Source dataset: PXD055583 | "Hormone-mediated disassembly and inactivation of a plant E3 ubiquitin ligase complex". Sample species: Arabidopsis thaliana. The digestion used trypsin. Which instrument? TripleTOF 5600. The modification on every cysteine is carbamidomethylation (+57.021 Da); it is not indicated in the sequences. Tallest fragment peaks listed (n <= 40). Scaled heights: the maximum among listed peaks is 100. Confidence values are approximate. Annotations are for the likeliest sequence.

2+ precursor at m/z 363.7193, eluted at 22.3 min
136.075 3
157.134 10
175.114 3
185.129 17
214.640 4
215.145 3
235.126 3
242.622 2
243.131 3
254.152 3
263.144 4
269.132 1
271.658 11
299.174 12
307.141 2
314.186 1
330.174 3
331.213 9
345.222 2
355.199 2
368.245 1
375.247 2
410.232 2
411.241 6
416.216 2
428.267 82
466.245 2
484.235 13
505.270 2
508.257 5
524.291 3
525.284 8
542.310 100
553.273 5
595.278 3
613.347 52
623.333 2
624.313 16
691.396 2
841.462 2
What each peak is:
542.310 → y5
428.267 → y4
613.347 → y6
185.129 → b2
299.174 → b3
271.658 → y5(2+)
157.134 → a2
331.213 → y3
525.284 → y5-17
411.241 → y4-17
263.144 → y5-17(2+)
254.152 → PGV internal
314.186 → y3-17
Proposed sequence: LANPGVR (prob. 98%)
PTMs: none; Calculated mass: 725.4184 Da; Precursor mass error: +7.7 ppm; Measured neutral mass: 725.424 Da; Stretches of unproven order: G5-R7